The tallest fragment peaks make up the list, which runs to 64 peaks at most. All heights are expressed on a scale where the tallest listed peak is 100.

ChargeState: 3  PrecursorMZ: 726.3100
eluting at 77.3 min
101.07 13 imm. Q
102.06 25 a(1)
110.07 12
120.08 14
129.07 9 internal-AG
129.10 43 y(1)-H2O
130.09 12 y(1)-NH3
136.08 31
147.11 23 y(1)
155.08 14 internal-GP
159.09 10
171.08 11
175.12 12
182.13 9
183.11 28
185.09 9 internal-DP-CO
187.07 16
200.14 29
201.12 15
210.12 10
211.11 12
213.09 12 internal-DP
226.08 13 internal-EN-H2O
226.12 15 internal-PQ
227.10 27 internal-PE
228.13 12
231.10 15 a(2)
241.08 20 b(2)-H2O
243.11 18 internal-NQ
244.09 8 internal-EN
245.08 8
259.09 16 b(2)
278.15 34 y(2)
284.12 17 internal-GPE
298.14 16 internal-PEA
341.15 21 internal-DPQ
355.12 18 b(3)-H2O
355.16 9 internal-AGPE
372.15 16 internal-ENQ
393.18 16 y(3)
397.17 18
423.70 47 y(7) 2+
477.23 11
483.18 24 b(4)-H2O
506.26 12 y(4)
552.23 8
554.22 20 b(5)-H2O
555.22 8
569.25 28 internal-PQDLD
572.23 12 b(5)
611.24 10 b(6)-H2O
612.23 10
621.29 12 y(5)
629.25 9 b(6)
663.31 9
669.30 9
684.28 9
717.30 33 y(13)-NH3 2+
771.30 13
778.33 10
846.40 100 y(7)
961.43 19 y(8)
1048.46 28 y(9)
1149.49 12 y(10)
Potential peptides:
- EENQAGPEATTSDPQDLDMK with an M+1 precursor (confidence 0.90)
Modifications: none | Chemical formula: C87H138N24O39S | Calculated monoisotopic mass: 2174.9274 Da | Share of listed intensity explained: 71% | Protein match: Paralemmin-1 (PALM, O75781) | Protein positions: 358-377 | Taxon: Homo sapiens | Observed mass: 2175.908 Da (M+1 peak)

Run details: The sample was prepared from Homo sapiens. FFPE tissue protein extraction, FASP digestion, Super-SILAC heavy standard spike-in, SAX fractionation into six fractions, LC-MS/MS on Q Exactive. Sample details: material: prostate tissue, formalin-fixed paraffin-embedded; method: Super-SILAC spike-in standard, SAX fractionation, Q Exactive; extract: whole cell protein extract, FASP digest. Protease for the digest: trypsin. The method of fragmentation was HCD.